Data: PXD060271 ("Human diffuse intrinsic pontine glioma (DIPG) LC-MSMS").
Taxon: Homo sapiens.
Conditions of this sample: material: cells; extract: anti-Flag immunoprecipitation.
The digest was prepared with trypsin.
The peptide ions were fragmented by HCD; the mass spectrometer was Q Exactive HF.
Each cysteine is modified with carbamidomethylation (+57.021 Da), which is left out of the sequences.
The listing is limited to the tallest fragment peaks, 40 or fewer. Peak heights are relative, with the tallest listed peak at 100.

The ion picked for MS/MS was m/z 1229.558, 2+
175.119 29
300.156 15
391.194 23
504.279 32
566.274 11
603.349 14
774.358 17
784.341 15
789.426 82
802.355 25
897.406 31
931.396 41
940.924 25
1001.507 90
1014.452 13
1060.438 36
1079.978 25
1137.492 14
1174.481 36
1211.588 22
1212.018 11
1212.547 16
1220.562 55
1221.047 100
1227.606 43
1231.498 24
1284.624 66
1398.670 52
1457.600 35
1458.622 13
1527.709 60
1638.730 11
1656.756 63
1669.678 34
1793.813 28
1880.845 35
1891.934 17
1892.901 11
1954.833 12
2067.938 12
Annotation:
1221.047: precursor-NH3 2+
1001.507: y8
789.426: y6
1284.624: y11
1656.756: y14
1527.709: y13
1398.670: y12
1227.606: y10
931.396: b8
1060.438: b9
1174.481: b10
1880.845: y16
1457.600: b13
1669.678: b15
504.279: y4
897.406: y15 2+
175.119: y1
1793.813: y15
1079.978: y18 2+
802.355: b7
940.924: y16 2+
1231.498: b11
391.194: y3
774.358: a7
300.156: b3
784.341: b7-H2O
603.349: y5
1137.492: y19 2+
1014.452: y17 2+
1954.833: b17
1638.730: y14-H2O
Match: IADMFSHEENGPEPDWVLSER - 0.99
PTMs: none
Monoisotopic mass: 2457.0907 Da
Share of listed intensity explained: 87%
Cleavages seen: 16 of 20
Protein match: Reticulocalbin-1 (RCN1, Q15293)
Location: 229-249
Neutral mass: 2457.101 Da
Order not fixed by the main ion series: I1-A2, P12-E13, P14-D15, S19-E20